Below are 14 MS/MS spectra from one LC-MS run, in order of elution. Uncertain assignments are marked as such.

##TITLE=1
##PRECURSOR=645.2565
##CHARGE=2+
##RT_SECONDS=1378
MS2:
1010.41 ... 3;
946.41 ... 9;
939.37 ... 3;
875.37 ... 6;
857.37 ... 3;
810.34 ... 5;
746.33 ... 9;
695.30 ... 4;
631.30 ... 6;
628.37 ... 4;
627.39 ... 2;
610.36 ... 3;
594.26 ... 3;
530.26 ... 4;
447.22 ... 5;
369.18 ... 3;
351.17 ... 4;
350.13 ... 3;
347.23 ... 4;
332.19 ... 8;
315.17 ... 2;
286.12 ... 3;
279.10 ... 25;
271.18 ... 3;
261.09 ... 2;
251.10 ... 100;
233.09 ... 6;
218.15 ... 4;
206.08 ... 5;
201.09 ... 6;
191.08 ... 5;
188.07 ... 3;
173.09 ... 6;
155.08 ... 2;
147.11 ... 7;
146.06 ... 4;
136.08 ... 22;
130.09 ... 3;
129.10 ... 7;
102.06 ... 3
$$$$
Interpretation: DYAEDTM[Oxidation]DNAK with an M+1 precursor 99%
Calculated mass: 1287.4925 Da | Precursor neutral mass: 1288.498 Da (M+1 peak)
Peak assignments: y1 +K (147.11), y2 +A (218.15), y3 +N (332.19), y4 +D (447.22), y5 +M[Oxidation] (594.26), y6 +T (695.30), y7 +D (810.34), y8 +E (939.37), y9 +A (1010.41), b2 +DY (279.10), b3 +A (350.13), y1-H2O (129.10), y1-NH3 (130.09), y3-NH3 (315.17), y5-CH4SO (530.26), y6-CH4SO (631.30), y7-CH4SO (746.33), y8-CH4SO (875.37), y9-CH4SO (946.41), b2-H2O (261.09), a2 (251.10), internal AE-CO (173.09), internal AE (201.09), Imm-E (102.06), Imm-Y (136.08)

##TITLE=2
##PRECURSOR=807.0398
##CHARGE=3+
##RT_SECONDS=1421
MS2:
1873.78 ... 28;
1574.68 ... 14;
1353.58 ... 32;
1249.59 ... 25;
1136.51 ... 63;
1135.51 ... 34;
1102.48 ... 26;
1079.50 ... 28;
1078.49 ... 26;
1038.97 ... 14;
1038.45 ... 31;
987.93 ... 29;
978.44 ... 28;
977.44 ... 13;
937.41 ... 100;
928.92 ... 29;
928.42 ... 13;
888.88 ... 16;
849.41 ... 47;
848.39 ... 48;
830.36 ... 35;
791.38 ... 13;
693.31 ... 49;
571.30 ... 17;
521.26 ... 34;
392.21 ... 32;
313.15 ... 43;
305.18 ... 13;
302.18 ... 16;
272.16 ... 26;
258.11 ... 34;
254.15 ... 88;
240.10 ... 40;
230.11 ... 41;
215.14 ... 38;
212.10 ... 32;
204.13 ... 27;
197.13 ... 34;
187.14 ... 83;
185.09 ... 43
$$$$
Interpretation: LTGATTPSDEETRASAHGDESTGK with an M+1 precursor 99%
Calculated mass: 2417.0943 Da | Precursor neutral mass: 2418.098 Da (M+1 peak)
Peak assignments: y2 +GK (204.13), y3 +T (305.18), y4 +S (392.21), y5 +E (521.26), y7 +GD (693.31), y8 +H (830.36), y15 (1574.68), y17++ +SD (888.88), y18 +P (1873.78), y18++ (937.41), y19++ +T (987.93), y20++ +T (1038.45), b2 +LT (215.14), b3 +G (272.16), b11 (1102.48), b23++ (1136.51), y18-H2O++ (928.42), y18-NH3++ (928.92), b2-H2O (197.13), b3-H2O (254.15), a2 (187.14), internal PS (185.09), internal TGA-H2O (212.10), internal TGA (230.11)

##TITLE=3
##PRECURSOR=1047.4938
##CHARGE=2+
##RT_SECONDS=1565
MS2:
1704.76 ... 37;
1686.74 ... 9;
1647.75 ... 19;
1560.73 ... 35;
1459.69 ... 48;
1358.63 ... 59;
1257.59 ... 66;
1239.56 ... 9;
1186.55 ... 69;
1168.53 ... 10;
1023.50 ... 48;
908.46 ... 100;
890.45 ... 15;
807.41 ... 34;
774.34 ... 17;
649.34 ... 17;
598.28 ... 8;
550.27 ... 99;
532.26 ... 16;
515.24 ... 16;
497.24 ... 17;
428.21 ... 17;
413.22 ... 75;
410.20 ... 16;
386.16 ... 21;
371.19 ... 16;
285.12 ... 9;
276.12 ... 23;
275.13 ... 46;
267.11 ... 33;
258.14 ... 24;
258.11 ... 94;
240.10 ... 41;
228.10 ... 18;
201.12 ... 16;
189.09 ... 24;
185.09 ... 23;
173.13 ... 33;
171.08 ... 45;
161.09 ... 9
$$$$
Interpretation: TSSLGSTTTAYDTGTVHHEK with an M+1 precursor 99%
Calculated mass: 2091.9709 Da | From protein: Dehydrin Xero 1 (XERO1, P25863) | Location: 93-112 | Protein's organism: Arabidopsis thaliana | Precursor neutral mass: 2092.973 Da (M+1 peak)
Peak assignments: y3 +HEK (413.22), y4 +H (550.27), y5 +V (649.34), y7 +GT (807.41), y8 +T (908.46), y9 +D (1023.50), y10 +Y (1186.55), y11 +A (1257.59), y12 +T (1358.63), y13 +T (1459.69), y14 +T (1560.73), y15 +S (1647.75), b2 +TS (189.09), b3 +S (276.12), y2-H2O (258.14), y4-H2O (532.26), y8-H2O (890.45), y10-H2O (1168.53), y11-H2O (1239.56), b2-H2O (171.08), b3-H2O (258.11), b4-H2O (371.19), b5-H2O (428.21), b6-H2O (515.24), a2 (161.09), internal SL-CO (173.13), internal SL (201.12), internal HE (267.11), internal HH (275.13)

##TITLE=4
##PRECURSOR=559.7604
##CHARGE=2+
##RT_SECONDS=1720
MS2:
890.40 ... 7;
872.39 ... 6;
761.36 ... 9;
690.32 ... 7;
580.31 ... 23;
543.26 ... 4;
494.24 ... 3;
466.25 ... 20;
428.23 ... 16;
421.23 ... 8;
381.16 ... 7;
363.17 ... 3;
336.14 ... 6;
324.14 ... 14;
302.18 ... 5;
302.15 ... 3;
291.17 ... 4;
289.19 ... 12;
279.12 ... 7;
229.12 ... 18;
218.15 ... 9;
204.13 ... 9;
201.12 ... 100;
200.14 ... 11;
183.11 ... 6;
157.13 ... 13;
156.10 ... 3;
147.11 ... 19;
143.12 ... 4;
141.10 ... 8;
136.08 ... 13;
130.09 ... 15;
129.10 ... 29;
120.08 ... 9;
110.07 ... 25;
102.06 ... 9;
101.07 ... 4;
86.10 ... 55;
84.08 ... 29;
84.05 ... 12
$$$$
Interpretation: DIEAFN[Deamidated]HGSK 99%
Calculated mass: 1117.5040 Da | Precursor neutral mass: 1117.506 Da
Peak assignments: y1 +K (147.11), y3 +GS (291.17), y4 +H (428.23), y5 +N[Deamidated] (543.26), y6 +F (690.32), y7 +A (761.36), y8 +E (890.40), b2 +DI (229.12), y1-H2O (129.10), y1-NH3 (130.09), y8-H2O (872.39), a2 (201.12), Imm-E-H2O (84.05), Imm-K-NH3 (84.08), Imm-L/I (86.10), Imm-E (102.06), Imm-H (110.07), Imm-F (120.08)

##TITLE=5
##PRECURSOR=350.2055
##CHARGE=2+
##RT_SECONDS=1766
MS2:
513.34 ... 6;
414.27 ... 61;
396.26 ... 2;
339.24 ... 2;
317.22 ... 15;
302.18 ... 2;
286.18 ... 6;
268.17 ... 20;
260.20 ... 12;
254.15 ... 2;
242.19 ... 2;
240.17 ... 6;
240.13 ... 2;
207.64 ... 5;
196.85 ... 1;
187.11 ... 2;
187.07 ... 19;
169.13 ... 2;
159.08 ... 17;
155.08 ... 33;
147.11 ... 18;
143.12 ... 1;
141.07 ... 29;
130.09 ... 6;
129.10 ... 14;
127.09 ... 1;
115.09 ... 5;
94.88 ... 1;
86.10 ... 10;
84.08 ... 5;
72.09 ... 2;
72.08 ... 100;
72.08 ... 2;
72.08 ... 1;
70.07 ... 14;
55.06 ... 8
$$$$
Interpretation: ADVPGLK 99%
Calculated mass: 698.3963 Da | Precursor neutral mass: 698.396 Da
Peak assignments: y1 +K (147.11), y2 +L (260.20), y3 +G (317.22), y4 +P (414.27), y4++ (207.64), y5 +V (513.34), b2 +AD (187.07), y1-H2O (129.10), y1-NH3 (130.09), y2-H2O (242.19), y4-H2O (396.26), a2 (159.08), internal PG-CO (127.09), internal PG (155.08), internal VPG (254.15), internal PGL (268.17), Imm-P (70.07), Imm-V (72.08), Imm-K-NH3 (84.08), Imm-L/I (86.10)

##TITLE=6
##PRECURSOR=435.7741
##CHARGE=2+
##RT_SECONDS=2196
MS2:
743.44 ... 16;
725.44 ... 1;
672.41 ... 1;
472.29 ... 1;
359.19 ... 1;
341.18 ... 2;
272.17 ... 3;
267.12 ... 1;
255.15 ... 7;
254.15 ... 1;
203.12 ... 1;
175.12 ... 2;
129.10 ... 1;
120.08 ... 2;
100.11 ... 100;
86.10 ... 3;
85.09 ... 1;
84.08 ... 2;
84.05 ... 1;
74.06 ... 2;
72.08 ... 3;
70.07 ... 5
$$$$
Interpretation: VVLSVTPR 65%; SLVVISPR 20%
Precursor neutral mass: 869.534 Da
Peak assignments (first sequence): y1 +R (175.12), y2 +P (272.17), y4 +VT (472.29), y6 +LS (672.41), y2-NH3 (255.15), Imm-P (70.07), Imm-V (72.08), Imm-T (74.06), Imm-L/I (86.10)

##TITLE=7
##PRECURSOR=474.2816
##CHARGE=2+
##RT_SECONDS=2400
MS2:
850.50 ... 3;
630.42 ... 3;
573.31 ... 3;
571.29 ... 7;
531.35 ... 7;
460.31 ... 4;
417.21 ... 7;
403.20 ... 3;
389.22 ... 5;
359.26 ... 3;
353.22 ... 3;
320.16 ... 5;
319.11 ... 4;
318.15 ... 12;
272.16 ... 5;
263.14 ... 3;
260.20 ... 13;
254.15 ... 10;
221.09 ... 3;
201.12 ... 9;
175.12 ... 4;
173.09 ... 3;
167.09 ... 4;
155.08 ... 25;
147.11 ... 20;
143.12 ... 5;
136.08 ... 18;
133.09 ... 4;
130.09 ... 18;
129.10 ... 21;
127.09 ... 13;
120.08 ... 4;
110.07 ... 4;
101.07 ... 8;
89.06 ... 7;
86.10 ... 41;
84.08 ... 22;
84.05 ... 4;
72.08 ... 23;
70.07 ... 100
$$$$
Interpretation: PGYVATVLK 99%
Calculated mass: 946.5488 Da | Precursor neutral mass: 946.549 Da
Peak assignments: y1 +K (147.11), y2 +L (260.20), y3 +V (359.26), y4 +T (460.31), y5 +A (531.35), y6 +V (630.42), y8 +GY (850.50), b2 +PG (155.08), b3 +Y (318.15), b4 +V (417.21), y1-H2O (129.10), y1-NH3 (130.09), b6-H2O (571.29), a2 (127.09), a4 (389.22), internal AT (173.09), internal TV (201.12), internal GY (221.09), internal VAT-H2O (254.15), internal YV (263.14), internal VAT (272.16), internal GYV (320.16), Imm-P (70.07), Imm-V (72.08), Imm-K-NH3 (84.08), Imm-L/I (86.10), Imm-Y (136.08)

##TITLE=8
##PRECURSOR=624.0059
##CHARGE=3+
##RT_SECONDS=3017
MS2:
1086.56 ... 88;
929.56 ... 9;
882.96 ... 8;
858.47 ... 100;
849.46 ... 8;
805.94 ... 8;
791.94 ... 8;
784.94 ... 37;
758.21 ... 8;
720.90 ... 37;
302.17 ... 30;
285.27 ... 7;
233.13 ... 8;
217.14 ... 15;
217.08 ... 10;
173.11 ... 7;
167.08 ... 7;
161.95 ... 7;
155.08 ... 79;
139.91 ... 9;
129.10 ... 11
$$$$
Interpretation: GPFQVVRPPLRQPYES 90%
Calculated mass: 1868.9897 Da | Precursor neutral mass: 1868.996 Da
Peak assignments: y9 (1086.56), y12++ +VVR (720.90), y13++ +Q (784.94), y14++ +F (858.47), b2 +GP (155.08), y2-H2O (217.08), y14-H2O++ (849.46)

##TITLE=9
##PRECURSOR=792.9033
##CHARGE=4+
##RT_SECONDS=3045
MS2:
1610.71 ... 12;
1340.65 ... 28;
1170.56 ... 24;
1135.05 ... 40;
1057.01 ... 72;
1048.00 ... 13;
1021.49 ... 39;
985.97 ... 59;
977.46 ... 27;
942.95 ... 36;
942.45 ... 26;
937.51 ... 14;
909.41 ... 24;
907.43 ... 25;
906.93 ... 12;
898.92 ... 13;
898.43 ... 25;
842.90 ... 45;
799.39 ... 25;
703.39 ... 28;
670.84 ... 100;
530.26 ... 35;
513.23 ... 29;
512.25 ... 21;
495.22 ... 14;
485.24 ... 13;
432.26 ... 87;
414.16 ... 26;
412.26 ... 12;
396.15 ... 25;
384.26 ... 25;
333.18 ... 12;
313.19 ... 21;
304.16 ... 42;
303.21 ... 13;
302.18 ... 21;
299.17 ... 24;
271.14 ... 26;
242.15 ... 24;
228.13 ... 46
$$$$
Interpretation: ASGTNVIALAGVAASAQSAADHNATVDRDERK with an M+2 precursor 90%
Calculated mass: 3165.5763 Da | Precursor neutral mass: 3167.584 Da (M+2 peak)
Peak assignments: y2 +RK (303.21), y3 +E (432.26), y5 +RD (703.39), y11++ (670.84), y14++ +AAD (799.39), y15++ +S (842.90), y16++ +Q (906.93), y17++ +A (942.45), y18++ +S (985.97), y19++ +A (1021.49), y20++ +A (1057.01), y22++ +GV (1135.05), y23++ +A (1170.56), b6 (530.26), y18-NH3++ (977.46), y20-H2O++ (1048.00), b5-NH3 (414.16), b6-H2O (512.25), b6-NH3 (513.23), b11-H2O (937.51), internal AGV (228.13), internal LAG (242.15), internal AGVA (299.17), internal ALAG (313.19), y17++ M+1 (942.95)

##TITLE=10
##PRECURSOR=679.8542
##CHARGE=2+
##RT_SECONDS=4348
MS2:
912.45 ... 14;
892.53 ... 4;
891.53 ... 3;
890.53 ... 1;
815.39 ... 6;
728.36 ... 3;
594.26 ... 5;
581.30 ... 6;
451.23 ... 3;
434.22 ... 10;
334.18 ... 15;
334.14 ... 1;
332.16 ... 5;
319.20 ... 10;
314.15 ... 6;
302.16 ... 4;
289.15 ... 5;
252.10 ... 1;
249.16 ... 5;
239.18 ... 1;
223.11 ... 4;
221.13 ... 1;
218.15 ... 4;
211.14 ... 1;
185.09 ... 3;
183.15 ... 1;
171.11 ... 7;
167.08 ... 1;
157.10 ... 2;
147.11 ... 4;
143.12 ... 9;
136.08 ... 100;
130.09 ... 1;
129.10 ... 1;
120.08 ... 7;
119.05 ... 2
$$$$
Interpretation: GLYLPSFFN[Deamidated]TAK 99%
Calculated mass: 1357.6918 Da | Precursor neutral mass: 1357.694 Da
Peak assignments: y1 +K (147.11), y2 +A (218.15), y3 +T (319.20), y4 +N[Deamidated] (434.22), y5 +F (581.30), y6 +F (728.36), y7 +S (815.39), y8 +P (912.45), b2 +GL (171.11), b3 +Y (334.18), y1-H2O (129.10), y1-NH3 (130.09), a2 (143.12), internal PS-CO (157.10), internal PS-H2O (167.08), internal LP-CO (183.15), internal PS (185.09), internal LP (211.14), internal PSF-H2O (314.15), internal PSF (332.16), internal PSFFN[Deamidated] (594.26), Imm-F (120.08), Imm-Y (136.08)

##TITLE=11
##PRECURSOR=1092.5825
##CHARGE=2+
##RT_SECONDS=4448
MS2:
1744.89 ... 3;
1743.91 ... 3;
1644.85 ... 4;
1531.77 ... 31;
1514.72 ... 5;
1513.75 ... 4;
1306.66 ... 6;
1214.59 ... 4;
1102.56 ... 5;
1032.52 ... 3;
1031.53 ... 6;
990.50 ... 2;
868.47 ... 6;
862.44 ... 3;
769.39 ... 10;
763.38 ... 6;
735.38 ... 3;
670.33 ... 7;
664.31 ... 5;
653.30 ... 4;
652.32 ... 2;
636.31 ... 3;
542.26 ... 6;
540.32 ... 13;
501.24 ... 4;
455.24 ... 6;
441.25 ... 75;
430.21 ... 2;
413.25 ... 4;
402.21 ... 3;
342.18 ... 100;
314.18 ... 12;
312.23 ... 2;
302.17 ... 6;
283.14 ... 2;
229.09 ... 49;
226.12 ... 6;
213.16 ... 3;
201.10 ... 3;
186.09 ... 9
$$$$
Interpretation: [Carbamyl]-GQLVVIPQGFAYVVQSHGNK 90%
Calculated mass: 2183.1487 Da | Precursor neutral mass: 2183.150 Da
Peak assignments: y4 (455.24), y6 +QS (670.33), y7 +V (769.39), y8 +V (868.47), y9 +Y (1031.53), y10 +A (1102.56), y12 +GF (1306.66), y14 +PQ (1531.77), y15 +I (1644.85), y16 +V (1743.91), b2 +[Carbamyl]-GQ (229.09), b3 +L (342.18), b4 +V (441.25), b5 +V (540.32), y6-H2O (652.32), y6-NH3 (653.30), y14-H2O (1513.75), a2 (201.10), a3 (314.18), a4 (413.25), internal QG (186.09), internal LV (213.16), internal PQ (226.12), internal PQG (283.14), internal LVV (312.23), internal PQGF (430.21), internal PQGFA (501.24), internal PQGFAY (664.31)

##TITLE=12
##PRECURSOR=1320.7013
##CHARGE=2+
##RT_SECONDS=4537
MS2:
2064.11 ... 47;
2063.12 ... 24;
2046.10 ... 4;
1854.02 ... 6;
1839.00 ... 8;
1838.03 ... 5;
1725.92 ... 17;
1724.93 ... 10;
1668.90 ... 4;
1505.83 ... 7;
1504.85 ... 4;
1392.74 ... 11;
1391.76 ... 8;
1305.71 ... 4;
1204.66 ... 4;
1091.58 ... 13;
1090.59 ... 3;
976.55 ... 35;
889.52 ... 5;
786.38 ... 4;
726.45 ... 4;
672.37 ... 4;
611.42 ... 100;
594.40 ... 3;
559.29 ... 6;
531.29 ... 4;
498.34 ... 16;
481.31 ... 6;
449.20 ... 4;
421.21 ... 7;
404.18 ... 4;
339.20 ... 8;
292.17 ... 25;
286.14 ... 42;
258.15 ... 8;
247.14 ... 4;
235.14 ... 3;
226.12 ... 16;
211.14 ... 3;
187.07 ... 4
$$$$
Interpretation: ADVYKPQLGYISTLN[Deamidated]SYDLPILR 98%
Calculated mass: 2639.3847 Da | Precursor neutral mass: 2639.388 Da
Peak assignments: y4 (498.34), y5 +L (611.42), y6 +D (726.45), y7 +Y (889.52), y8 +S (976.55), y9 +N[Deamidated] (1091.58), y10 +L (1204.66), y11 +T (1305.71), y12 +S (1392.74), y13 +I (1505.83), y14 +Y (1668.90), y15 +G (1725.92), y16 +L (1839.00), y18 +PQ (2064.11), b2 +AD (187.07), b3 +V (286.14), b4 +Y (449.20), y4-NH3 (481.31), y5-NH3 (594.40), y18-H2O (2046.10), b5-H2O (559.29), a3 (258.15), a4 (421.21), internal LP (211.14), internal PQ (226.12), internal YK (292.17), internal PQL (339.20), internal PQLGYI (672.37)

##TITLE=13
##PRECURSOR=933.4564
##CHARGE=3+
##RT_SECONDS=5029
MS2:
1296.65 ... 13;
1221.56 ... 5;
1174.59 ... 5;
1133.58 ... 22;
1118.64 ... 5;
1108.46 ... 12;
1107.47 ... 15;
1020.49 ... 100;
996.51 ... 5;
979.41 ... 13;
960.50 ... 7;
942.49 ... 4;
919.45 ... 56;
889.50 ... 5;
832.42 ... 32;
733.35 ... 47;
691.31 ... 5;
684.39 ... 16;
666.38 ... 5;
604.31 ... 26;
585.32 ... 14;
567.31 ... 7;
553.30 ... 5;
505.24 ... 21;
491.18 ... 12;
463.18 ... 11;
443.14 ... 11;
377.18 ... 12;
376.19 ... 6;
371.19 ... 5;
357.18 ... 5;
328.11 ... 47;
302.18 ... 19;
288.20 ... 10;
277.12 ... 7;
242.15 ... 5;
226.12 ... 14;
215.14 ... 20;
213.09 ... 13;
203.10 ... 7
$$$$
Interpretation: TLLGAEVFEVDPDDYITSVEVQSDR with an M+1 precursor 99%
Calculated mass: 2796.3341 Da | Precursor neutral mass: 2797.347 Da (M+1 peak)
Peak assignments: y3 +SDR (377.18), y4 +Q (505.24), y5 +V (604.31), y6 +E (733.35), y7 +V (832.42), y8 +S (919.45), y9 +T (1020.49), y10 +I (1133.58), y11 +Y (1296.65), b2 +TL (215.14), b6 (585.32), b7 +V (684.39), b9 +FE (960.50), b11 +VD (1174.59), b6-H2O (567.31), b7-H2O (666.38), b9-H2O (942.49), internal DP (213.09), internal LGA (242.15), internal FE (277.12), internal DPD (328.11), internal EVQ (357.18), internal LGAE (371.19), internal EVF (376.19), internal DPDD (443.14), internal PDDY (491.18)

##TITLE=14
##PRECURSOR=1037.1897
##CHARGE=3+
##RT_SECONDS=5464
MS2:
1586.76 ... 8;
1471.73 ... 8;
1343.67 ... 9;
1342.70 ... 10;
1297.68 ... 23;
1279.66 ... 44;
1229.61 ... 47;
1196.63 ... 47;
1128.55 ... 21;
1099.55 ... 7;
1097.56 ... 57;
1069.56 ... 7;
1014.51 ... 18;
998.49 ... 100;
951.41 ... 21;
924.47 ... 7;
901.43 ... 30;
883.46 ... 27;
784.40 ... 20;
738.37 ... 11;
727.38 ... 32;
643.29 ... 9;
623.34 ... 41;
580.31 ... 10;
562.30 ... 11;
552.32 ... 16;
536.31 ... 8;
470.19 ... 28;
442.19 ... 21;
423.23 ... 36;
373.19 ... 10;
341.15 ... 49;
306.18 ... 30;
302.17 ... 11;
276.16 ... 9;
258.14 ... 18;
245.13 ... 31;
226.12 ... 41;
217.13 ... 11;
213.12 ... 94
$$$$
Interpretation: LLESHFGVDVVTPQDELTNLYDSIFEK with an M+1 precursor 99%
Calculated mass: 3107.5339 Da | From protein: (thale cress) hypothetical protein (At2g44310, A0A178VQV6) | Location: 54-80 | Protein's organism: Arabidopsis thaliana | Precursor neutral mass: 3108.547 Da (M+1 peak)
Peak assignments: y2 +EK (276.16), y3 +F (423.23), y4 +I (536.31), y5 +S (623.34), y6 +D (738.37), y7 +Y (901.43), y8 +L (1014.51), y9 +N (1128.55), y10 +T (1229.61), y11 +L (1342.70), y12 +E (1471.73), y13 +D (1586.76), b5 (580.31), b6 +F (727.38), b7 +G (784.40), b8 +V (883.46), b9 +D (998.49), b10 +V (1097.56), b11 +V (1196.63), b12 +T (1297.68), b24++ (1343.67), y2-H2O (258.14), b5-H2O (562.30), b12-H2O (1279.66), a10 (1069.56), internal PQ (226.12), internal PQD (341.15), internal TPQD (442.19), internal PQDE (470.19)

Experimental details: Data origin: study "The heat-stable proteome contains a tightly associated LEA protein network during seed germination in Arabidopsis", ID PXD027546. The sample was sourced from Arabidopsis thaliana. Sample details: strain: Col-0; genotype: wild type; extract: heat-stable protein fraction. Cleaved with trypsin. Setup: Q Exactive HF, HCD.